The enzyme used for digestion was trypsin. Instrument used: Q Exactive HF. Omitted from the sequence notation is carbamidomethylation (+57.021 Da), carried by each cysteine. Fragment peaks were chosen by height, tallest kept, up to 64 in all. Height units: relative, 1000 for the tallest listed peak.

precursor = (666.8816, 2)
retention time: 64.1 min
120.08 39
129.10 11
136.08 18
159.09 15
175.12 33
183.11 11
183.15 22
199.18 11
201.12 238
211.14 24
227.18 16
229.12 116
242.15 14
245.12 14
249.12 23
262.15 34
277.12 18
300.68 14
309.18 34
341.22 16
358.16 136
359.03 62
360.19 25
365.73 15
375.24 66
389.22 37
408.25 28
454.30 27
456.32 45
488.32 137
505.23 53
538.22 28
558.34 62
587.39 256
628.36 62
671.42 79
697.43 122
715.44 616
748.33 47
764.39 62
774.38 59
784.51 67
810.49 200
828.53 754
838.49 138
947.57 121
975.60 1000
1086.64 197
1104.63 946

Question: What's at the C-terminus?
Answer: Arginine, R.

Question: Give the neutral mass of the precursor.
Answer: The neutral mass is 1331.749 Da, from (m/z − 1.00728) × 2.

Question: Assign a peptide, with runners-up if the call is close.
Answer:
* DIEFLQVLLSR - very strong, 99%

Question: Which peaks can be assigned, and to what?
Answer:
120.08	imm(F)
175.12	y1
199.18	internal LL-CO
201.12	a2
227.18	internal LL
229.12	b2
242.15	internal LQ
245.12	y2-NH3
249.12	internal EF-CO
262.15	y2
277.12	internal EF
341.22	internal LQV
358.16	b3
375.24	y3
389.22	internal FLQ
488.32	y4
505.23	b4
587.39	y5
697.43	y6-H2O
715.44	y6
828.53	y7
975.60	y8
1086.64	y9-H2O
1104.63	y9

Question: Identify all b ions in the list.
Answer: b2, b3 and b4.

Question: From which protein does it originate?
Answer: Uncharacterized protein (PPAR00522_LOCUS12824, A0A7S0V0L4, Polytomella parva), residues 66 to 76.

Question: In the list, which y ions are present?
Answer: y1, y2, y3, y4, y5, y6, y7, y8 and y9.

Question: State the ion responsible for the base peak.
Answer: Ion y8 is the peak at m/z 975.60: the last 8 residues (FLQVLLSR), charge 1+.